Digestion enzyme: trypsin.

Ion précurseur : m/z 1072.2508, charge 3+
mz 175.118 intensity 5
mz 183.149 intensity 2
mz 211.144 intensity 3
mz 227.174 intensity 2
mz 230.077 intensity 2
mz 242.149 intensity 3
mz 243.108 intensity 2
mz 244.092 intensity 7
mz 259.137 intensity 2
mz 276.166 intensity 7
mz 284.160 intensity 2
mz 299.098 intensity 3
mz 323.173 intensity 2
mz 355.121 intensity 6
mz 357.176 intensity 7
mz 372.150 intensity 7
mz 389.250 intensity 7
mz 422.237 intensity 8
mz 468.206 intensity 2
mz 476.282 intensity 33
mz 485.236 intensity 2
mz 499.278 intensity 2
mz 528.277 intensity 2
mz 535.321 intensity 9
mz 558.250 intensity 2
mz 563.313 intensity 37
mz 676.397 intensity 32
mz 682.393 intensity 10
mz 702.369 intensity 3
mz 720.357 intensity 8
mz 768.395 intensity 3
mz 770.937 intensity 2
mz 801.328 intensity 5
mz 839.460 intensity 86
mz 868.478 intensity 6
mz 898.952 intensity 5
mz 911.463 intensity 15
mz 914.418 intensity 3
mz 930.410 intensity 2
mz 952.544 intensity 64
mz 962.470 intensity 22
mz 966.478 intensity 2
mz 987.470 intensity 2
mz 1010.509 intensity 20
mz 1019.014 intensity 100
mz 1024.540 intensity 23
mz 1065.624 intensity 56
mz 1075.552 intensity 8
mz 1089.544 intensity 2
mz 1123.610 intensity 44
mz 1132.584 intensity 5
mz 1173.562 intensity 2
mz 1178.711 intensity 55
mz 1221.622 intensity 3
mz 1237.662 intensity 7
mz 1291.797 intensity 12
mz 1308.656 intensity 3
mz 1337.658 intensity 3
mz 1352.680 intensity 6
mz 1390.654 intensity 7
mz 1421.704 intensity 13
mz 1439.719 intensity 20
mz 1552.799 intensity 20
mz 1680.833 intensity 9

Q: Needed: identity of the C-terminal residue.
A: Residue: arginine (R).

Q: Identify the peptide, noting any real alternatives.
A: LPPQVFDNLVNDSLQDQLLLLYLSSITR (90%) / PLPQVFDNLVNDSLQDQLLLLYLSSITR (5%)
These differ by one swap of neighbours.

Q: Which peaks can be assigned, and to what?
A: y1 = 175.118, y2 = 276.166, y3 = 389.250, y4 = 476.282, y5 = 563.313, y6 = 676.397, y7 = 839.460, y8 = 952.544, y9 = 1065.624, y10 = 1178.711, y11 = 1291.797, b2 = 211.144, b5 = 535.321, b6 = 682.393, b8 = 911.463, b9 = 1024.540, b10 = 1123.610, b11 = 1237.662, b12 = 1352.680, b13 = 1439.719, b14 = 1552.799, y2-NH3 = 259.137, b13-H2O = 1421.704, a2 = 183.149, int(LL) = 227.174, int(DN) = 230.077, int(LQ) = 242.149, int(QD) = 244.092, int(PPQ) = 323.173, int(LQD) = 357.176, int(QDQ) = 372.150, int(PPQV) = 422.237, int(LQDQ) = 485.236

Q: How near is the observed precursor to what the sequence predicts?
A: +0.6 ppm, based on a calculated m/z of 1072.2501.

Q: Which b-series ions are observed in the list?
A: b2, b5, b6, b8, b9, b10, b11, b12, b13 and b14.